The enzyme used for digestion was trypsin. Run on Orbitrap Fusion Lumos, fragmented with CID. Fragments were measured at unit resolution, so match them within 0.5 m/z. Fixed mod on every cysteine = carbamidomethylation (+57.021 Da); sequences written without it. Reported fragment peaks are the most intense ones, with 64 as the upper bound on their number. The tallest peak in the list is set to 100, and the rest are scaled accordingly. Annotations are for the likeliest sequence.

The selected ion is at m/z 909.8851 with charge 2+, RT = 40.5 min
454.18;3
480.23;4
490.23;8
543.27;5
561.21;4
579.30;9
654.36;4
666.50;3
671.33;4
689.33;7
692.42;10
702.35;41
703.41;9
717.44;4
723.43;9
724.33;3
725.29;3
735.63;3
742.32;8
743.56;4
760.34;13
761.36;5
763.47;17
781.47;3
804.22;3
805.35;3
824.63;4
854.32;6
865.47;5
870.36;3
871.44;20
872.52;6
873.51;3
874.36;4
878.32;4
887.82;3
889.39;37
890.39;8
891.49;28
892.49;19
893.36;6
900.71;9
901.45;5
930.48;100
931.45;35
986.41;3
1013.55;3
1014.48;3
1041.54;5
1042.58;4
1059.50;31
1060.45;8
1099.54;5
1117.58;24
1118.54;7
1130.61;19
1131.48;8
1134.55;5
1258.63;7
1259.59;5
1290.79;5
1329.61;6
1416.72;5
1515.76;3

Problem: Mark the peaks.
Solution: 543.27 [b6-H2O], 561.21 [b6], 671.33 [b7-H2O], 689.33 [b7], 702.35 [y5], 703.41 [y5 iso1], 742.32 [b8-H2O], 760.34 [b8], 761.36 [b8 iso1], 871.44 [b9-H2O], 889.39 [b9], 890.39 [b9 iso1], 900.71 [p-H2O(2+)], 930.48 [y7], 931.45 [y7 iso1], 986.41 [b10], 1041.54 [y8-H2O], 1042.58 [y8-H2O iso1], 1059.50 [y8], 1060.45 [y8 iso1], 1099.54 [b11-H2O], 1117.58 [b11], 1118.54 [b11 iso1], 1130.61 [y9], 1131.48 [y9 iso1], 1258.63 [y10], 1259.59 [y10 iso1], 1416.72 [y12], 1515.76 [b14]

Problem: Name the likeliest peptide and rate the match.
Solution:
1) SGEESAQAEPMPDWER, probability 0.99

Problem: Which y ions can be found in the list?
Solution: y5, y7, y8, y9, y10 and y12.